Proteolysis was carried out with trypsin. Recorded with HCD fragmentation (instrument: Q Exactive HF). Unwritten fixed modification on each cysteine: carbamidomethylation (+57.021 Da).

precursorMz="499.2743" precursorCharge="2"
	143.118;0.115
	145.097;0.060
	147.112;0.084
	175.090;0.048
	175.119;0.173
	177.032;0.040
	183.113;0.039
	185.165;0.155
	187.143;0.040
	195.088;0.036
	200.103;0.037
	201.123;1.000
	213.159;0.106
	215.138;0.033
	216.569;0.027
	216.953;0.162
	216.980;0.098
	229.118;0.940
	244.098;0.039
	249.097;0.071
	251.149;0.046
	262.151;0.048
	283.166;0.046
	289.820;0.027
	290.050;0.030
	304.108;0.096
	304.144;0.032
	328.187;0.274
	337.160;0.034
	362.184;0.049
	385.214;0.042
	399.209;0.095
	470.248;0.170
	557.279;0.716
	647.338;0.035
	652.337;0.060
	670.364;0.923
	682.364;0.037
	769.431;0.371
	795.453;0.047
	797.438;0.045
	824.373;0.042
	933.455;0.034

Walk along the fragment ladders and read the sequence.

The precursor has m/z 499.2743 and charge 2+, which gives a neutral mass of 996.534 Da.

y ions read from the C-terminal end; the starting point is water plus a proton (19.018):
y1 175.119: +156.101 = R
y2 262.151: +87.032 = S
y3 399.209: +137.058 = H
y4 470.248: +71.039 = A
y5 557.279: +87.031 = S
y6 670.364: +113.085 = L/I
y7 769.431: +99.067 = V
Between the last y ion and the whole peptide (MH+): 228.11 = a gap that could be D + L/I, or E + V, or M + P

Here is the b series, read from the N-terminus and starting from a proton (1.007):
b2 229.118: +228.111 = a gap that could be D + L/I, or E + V, or M + P
b3 328.187: +99.069 = V

From these steps alone: (228.111 Da)VLSAHSR. L is written for L/I.

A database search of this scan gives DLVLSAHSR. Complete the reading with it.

228.111 Da is DL, whose residues add up to 228.111.
Calculated mass 996.535 Da; observed 996.534 Da.

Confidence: 99%
Matched peaks:
175.119: y1
262.151: y2
399.209: y3
470.248: y4
557.279: y5
670.364: y6
769.431: y7
229.118: b2
328.187: b3
201.123: a2
185.165: int LV-CO
213.159: int LV